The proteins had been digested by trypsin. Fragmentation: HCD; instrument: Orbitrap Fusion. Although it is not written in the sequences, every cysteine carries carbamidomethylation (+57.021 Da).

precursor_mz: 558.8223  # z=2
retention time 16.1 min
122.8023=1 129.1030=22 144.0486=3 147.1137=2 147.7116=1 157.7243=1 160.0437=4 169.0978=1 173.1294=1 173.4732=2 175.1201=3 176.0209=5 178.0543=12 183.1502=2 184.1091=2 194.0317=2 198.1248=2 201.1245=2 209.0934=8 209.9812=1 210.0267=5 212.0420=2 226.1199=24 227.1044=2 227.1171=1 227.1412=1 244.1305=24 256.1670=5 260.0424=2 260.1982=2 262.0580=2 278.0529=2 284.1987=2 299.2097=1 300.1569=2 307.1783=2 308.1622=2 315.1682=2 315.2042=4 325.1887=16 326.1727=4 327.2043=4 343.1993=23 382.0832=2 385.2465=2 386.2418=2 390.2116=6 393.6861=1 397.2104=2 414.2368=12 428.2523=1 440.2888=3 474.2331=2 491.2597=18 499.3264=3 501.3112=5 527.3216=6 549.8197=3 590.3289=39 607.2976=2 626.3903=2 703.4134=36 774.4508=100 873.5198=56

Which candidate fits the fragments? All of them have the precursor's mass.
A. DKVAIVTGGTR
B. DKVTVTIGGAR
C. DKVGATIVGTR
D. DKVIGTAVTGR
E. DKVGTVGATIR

The peptide is DKVAIVTGGTR (A).

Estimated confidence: 0.99
Assignments:
- 173.1294: internal VT-CO
- 175.1201: y1
- 201.1245: internal VT
- 226.1199: b2-H2O
- 227.1044: b2-NH3
- 244.1305: b2
- 284.1987: internal VAI
- 299.2097: internal KVA
- 315.1682: internal VTGG
- 315.2042: a3
- 325.1887: b3-H2O
- 326.1727: b3-NH3
- 343.1993: b3
- 385.2465: internal AIVT
- 386.2418: a4
- 390.2116: y4
- 397.2104: b4-NH3
- 414.2368: b4
- 474.2331: y5-NH3
- 491.2597: y5
- 499.3264: a5
- 501.3112: y10²⁺
- 527.3216: b5
- 549.8197: parent-H2O²⁺
- 590.3289: y6
- 626.3903: b6
- 703.4134: y7
- 774.4508: y8
- 873.5198: y9